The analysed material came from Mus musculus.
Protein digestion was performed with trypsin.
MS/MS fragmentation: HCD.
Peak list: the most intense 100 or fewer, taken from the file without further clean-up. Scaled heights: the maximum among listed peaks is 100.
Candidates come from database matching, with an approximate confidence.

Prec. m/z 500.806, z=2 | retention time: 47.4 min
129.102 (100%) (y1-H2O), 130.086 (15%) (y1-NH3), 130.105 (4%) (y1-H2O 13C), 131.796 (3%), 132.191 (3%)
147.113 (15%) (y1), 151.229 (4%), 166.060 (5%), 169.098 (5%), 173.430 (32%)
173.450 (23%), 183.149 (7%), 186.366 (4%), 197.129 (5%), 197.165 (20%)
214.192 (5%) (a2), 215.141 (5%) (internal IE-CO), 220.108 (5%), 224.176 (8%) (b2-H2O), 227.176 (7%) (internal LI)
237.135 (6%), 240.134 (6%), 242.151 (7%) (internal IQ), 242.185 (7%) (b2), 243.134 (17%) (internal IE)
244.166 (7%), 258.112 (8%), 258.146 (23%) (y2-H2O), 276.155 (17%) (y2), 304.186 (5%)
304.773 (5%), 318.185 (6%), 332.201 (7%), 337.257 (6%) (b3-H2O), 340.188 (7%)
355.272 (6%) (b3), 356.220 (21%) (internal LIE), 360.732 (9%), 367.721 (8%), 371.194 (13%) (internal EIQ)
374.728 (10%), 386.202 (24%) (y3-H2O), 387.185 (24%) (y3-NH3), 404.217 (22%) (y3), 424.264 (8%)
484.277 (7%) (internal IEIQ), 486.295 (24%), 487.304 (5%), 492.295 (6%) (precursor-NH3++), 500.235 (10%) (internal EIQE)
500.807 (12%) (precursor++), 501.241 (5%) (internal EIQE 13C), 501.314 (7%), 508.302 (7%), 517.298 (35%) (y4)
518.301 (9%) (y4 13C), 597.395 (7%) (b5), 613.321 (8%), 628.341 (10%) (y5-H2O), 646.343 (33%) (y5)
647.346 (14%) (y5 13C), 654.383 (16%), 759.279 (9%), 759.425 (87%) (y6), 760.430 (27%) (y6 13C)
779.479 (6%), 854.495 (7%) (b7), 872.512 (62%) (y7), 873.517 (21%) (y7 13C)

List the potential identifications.
KLIEIQEK 99%

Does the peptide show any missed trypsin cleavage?
1 altogether: after K1.

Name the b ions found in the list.
b2, b3, b5 and b7.

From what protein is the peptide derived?
Pericentriolar material 1 protein (Pcm1, Q9R0L6), residues 753 to 760.

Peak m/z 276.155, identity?
m/z 276.155 is y2: the last 2 residues (EK), charge 1+.